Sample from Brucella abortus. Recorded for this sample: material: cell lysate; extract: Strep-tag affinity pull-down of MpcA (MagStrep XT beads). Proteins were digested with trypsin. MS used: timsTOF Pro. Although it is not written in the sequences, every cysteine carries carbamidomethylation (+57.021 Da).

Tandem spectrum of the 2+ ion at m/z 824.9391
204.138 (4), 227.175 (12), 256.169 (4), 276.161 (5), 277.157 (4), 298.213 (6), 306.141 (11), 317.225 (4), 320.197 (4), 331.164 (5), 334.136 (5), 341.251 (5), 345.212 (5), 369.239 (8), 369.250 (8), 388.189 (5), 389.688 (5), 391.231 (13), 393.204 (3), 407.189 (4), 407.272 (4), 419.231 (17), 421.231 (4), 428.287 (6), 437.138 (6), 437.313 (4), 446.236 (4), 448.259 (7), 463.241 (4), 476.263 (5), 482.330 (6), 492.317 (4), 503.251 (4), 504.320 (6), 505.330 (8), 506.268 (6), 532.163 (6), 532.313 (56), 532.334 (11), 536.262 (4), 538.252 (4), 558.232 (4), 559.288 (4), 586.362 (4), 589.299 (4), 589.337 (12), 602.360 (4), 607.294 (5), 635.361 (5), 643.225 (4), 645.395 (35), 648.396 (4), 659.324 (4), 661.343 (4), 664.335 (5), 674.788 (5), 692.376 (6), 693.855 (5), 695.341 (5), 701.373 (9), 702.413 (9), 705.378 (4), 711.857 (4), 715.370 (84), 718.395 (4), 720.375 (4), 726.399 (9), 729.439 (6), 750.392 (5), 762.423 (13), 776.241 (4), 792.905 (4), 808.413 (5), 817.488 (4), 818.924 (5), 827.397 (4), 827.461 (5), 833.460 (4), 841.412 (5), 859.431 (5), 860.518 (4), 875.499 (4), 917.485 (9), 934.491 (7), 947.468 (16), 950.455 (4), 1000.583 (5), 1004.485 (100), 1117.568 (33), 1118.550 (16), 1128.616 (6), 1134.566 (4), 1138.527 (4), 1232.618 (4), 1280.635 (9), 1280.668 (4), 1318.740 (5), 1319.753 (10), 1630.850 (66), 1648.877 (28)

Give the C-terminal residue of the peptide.
That is arginine (R).

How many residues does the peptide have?
Length: 15 residues.

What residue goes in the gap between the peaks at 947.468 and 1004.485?
The gap comes to 57.017. The residue that fits is glycine (G), residue mass 57.021.

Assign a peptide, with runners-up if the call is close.
ILAAYLGMTPENLSR
Probability correct: 0.99
Competing matches: -

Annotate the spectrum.
  227.175 b2
  277.157 int. YL
  298.213 b3
  369.250 b4
  419.231 int. LAAY
  504.320 a5
  532.313 b5
  559.288 y10++
  645.395 b6
  702.413 b7
  711.857 y13++
  715.370 y6
  833.460 b8
  947.468 y8
  1004.485 y9
  1117.568 y10
  1280.635 y11
  1648.877 p